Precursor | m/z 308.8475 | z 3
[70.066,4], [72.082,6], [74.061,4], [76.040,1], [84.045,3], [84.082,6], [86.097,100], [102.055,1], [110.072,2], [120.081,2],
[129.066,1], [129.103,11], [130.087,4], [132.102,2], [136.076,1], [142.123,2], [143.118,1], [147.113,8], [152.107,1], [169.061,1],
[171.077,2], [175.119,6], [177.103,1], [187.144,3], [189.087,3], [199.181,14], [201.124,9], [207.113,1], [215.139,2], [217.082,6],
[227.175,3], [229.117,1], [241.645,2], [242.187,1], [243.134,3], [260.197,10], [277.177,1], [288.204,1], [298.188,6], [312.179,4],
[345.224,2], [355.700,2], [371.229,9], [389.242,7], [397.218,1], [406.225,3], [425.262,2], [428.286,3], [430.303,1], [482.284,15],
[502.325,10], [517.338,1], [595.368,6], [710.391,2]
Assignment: LTDLGLHR [confident]
PTMs: none | Molecular formula: C40H69N13O12 | Precursor mass error: +1.9 ppm | Bond coverage: 7 of 7 | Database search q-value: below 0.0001 | Residues the ladder does not order: none
Peaks accounted for: 175.119 [y1], 312.179 [y2], 425.262 [y3], 482.284 [y4], 241.645 [y4²⁺], 595.368 [y5], 298.188 [y5²⁺], 710.391 [y6], 355.700 [y6²⁺], 406.225 [y7²⁺], 215.139 [b2], 397.218 [y7-H2O²⁺], 187.144 [a2], 189.087 [TD-CO internal], 201.124 [DL-CO internal], 217.082 [TD internal], 229.117 [DL internal], 74.061 [T immonium], 86.097 [L/I immonium], 110.072 [H immonium]

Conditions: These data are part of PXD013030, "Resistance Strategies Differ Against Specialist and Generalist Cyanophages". Sample details: organism: Synechococcus; treatment: cyanophage infection. Protease: trypsin. The spectra come from Q Exactive, and fragmentation was by HCD.